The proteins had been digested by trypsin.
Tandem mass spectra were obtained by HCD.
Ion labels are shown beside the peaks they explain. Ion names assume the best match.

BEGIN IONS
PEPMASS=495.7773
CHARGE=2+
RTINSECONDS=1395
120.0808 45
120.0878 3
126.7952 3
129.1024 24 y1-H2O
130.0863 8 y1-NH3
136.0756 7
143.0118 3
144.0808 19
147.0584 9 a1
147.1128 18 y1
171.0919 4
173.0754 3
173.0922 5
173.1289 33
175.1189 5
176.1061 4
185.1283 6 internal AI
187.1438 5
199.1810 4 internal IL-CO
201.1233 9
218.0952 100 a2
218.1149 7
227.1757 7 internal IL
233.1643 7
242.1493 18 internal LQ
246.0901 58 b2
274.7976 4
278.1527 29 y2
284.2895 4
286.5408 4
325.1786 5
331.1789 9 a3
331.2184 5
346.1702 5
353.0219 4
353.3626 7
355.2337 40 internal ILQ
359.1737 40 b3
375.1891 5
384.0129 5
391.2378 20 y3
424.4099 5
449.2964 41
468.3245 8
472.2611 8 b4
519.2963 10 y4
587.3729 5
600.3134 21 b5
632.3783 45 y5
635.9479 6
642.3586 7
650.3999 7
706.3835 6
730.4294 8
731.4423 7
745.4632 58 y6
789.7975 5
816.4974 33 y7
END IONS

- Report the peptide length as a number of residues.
  A total of 8 residues.

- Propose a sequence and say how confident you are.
  [+43.0058]-MAILQIMK
Estimated confidence: firm, 99%
Other candidates: none close

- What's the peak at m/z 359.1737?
  Ion: b3. m/z: 359.1737. Corresponds to the first 3 residues (MAI), charge 1+.